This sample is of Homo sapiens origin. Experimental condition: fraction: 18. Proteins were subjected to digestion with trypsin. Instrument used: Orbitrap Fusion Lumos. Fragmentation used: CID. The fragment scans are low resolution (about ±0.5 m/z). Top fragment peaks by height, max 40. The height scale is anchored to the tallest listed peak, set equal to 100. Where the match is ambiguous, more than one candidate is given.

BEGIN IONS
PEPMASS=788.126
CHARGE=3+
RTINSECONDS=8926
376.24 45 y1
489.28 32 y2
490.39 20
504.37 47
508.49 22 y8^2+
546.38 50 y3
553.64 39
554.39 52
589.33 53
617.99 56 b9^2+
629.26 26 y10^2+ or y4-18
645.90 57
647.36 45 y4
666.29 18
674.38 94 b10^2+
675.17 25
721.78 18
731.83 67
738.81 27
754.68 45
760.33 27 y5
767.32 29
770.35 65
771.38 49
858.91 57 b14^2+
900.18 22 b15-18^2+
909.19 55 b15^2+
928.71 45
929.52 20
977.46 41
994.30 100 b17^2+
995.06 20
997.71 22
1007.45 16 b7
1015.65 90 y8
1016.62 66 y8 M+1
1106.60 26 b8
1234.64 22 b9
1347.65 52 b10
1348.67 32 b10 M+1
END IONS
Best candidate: [+229.1629]-SN[+0.9840]LAYDIVQLPTGLTGIK[+229.1629], probability 65%; something else, probability 35%
Neutral mass: 2361.356 Da